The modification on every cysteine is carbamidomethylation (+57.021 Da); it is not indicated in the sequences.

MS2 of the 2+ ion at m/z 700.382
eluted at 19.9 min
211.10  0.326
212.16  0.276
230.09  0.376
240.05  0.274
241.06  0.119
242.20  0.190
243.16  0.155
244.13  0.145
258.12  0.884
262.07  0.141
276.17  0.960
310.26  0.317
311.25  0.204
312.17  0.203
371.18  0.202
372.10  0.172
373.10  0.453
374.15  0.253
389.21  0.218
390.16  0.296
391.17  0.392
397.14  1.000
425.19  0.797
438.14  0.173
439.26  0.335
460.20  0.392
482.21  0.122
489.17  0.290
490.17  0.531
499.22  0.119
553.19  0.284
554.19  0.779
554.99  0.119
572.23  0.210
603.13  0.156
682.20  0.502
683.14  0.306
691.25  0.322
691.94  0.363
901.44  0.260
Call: QELQAQNAELKK [fairly confident]
Elemental formula: C59H102N18O21; Matched intensity: 21%; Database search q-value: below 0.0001; From protein: Uncharacterized protein YhcI (yhcI, P54593); Residues: 50-61; Organism: Bacillus subtilis; Observed mass: 1398.749 Da
Interpreted peaks: 230.09 -> a2, 240.05 -> b2-H2O, 258.12 -> b2, 371.18 -> b3, 482.21 -> b4-NH3, 499.22 -> b4, 553.19 -> b5-NH3, 691.25 -> parent-H2O^2, 901.44 -> y8

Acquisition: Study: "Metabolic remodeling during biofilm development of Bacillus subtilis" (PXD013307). The origin of the sample is Bacillus subtilis subsp. subtilis NCIB 3610 = ATCC 6051 = DSM 10. Sample details: strain: NCIB 3610; material: pellicle biofilm cells; time: 32 h. Digestion was done with trypsin. Spectra were acquired by HCD fragmentation. Fragments were measured at unit resolution, so match them within 0.5 m/z.